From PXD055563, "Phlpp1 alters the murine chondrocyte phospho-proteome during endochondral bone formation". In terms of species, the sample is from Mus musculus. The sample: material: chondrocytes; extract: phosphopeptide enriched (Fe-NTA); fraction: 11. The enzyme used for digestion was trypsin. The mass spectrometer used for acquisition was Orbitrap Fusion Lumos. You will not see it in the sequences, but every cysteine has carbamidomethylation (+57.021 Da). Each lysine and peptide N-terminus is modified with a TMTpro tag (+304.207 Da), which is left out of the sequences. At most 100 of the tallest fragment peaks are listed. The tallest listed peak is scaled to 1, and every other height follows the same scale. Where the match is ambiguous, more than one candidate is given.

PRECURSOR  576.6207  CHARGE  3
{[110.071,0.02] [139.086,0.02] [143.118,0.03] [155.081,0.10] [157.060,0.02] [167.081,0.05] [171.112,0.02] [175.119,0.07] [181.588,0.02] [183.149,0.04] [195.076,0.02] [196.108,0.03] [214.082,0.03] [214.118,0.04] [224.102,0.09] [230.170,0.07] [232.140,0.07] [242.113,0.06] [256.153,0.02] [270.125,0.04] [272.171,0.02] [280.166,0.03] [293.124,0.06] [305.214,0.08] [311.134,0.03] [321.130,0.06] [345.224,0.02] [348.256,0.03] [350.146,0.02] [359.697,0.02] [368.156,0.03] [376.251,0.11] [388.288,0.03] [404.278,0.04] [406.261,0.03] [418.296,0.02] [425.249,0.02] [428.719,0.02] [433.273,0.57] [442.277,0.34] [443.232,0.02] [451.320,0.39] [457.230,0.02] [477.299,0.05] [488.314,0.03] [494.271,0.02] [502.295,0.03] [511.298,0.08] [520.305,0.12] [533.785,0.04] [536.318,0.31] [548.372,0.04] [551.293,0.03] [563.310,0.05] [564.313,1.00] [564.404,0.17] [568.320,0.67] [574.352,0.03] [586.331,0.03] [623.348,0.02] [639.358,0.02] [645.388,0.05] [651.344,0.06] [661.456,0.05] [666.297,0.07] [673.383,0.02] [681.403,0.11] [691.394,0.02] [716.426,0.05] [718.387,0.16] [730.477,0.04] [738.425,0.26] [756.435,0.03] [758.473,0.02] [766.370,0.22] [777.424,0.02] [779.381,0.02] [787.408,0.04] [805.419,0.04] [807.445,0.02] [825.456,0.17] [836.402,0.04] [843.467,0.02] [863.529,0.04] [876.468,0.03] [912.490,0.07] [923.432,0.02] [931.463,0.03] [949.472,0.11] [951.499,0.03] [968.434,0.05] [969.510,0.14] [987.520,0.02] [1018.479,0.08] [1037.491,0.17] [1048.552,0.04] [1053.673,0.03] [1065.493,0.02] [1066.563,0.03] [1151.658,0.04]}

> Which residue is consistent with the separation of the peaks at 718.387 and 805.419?
Gap: 87.032 | Match: serine (S) | Residue mass: 87.032

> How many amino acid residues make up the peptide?
The peptide is 15 residues long.

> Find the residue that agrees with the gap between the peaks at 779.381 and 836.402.
A gap of 57.021 fits glycine (G), residue mass 57.021.

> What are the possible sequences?
- AGMPGSSGLGS[Phospho]PLGR, probability 99%

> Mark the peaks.
143.118 [internal GL-CO]; 155.081 [internal PG]; 171.112 [internal GL]; 175.119 [y_1]; 224.102 [internal PGS-H2O]; 232.140 [y_2]; 242.113 [internal PGS]; 256.153 [y_5-H3PO4^2+]; 305.214 [intact tag]; 345.224 [y_3]; 348.256 [a_1]; 376.251 [b_1]; 425.249 [y_4-NH3]; 433.273 [b_2]; 442.277 [y_4]; 511.298 [y_5-H3PO4]; 533.785 [y_12-H3PO4^2+]; 536.318 [a_3]; 564.313 [b_3]; 568.320 [y_6-H3PO4]; 666.297 [y_6]; 681.403 [y_7-H3PO4]; 718.387 [b_5]; 738.425 [y_8-H3PO4]; 777.424 [a_6]; 779.381 [y_7]; 787.408 [b_6-H2O]; 805.419 [b_6]; 825.456 [y_9-H3PO4]; 836.402 [y_8]; 912.490 [y_10-H3PO4]; 923.432 [y_9]; 931.463 [b_8-H2O]; 949.472 [b_8]; 969.510 [y_11-H3PO4]; 1066.563 [y_12-H3PO4]

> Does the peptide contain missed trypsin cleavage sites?
No, none.

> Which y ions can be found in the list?
y1, y2, y3, y4, y6, y7, y8 and y9.

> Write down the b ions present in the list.
b1, b2, b3, b5, b6 and b8.

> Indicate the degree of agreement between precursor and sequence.
Calculation gives m/z 576.6205, hence an error of +0.3 ppm.